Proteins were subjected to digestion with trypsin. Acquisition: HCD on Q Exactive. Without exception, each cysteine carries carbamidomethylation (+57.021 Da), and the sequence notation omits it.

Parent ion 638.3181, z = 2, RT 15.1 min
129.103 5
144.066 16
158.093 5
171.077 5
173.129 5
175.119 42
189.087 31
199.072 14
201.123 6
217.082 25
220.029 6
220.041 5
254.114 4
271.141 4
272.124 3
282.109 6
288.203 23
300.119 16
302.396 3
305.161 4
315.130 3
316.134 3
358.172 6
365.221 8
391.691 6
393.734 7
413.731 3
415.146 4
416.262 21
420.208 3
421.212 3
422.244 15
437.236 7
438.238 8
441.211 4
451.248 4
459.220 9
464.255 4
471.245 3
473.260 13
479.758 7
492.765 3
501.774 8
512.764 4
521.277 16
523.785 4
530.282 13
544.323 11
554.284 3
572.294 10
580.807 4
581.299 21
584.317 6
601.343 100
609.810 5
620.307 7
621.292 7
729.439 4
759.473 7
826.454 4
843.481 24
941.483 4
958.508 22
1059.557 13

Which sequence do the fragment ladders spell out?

The precursor ion at m/z 638.3181 carries charge 2+, so its neutral mass is 1274.622 Da.

y series (read from the C-terminus; start 19.018, water plus a proton):
y1 175.119: +156.101 = R
y2 288.203: +113.084 = L/I
y3 416.262: +128.059 = Q
y4 544.323: +128.061 = Q
y5 601.343: +57.020 = G
y? 843.481: +242.138 = possibly E + L/I, or K + N (order not shown)
y? 958.508: +115.027 = D
y? 1059.557: +101.049 = T
Interval from the last y ion to the full peptide (MH+): 216.07 = possibly D + T, or E + S (order not shown)

Putting the steps together: [gap 216.07]TD[gap 242.138]GQQLR. This is not a full sequence. Leu and Ile weigh the same, so both are written L.

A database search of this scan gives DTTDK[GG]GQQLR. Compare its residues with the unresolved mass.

Gap 216.07 -> DT (216.075)
Gap 242.138 -> K[GG] (242.138)
The peptide's calculated mass is 1274.621 Da.

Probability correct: 99%
Peaks accounted for: y1-17 (158.093); y1 (175.119); a2 (189.087); b2-18 (199.072); b2 (217.082); y2 (288.203); b3-18 (300.119); DK[GG] internal (358.172); y6-17^2 (413.731); b4-18 (415.146); y3 (416.262); y6^2 (422.244); TDK[GG]-18 internal (441.211); TDK[GG] internal (459.220); y7-17^2 (471.245); y7^2 (479.758); y8-18^2 (521.277); y8^2 (530.282); y4 (544.323); y9-17^2 (572.294); y9^2 (580.807); y5-17 (584.317); y5 (601.343); y6-17 (826.454); y6 (843.481); y7-17 (941.483); y7 (958.508); y8 (1059.557)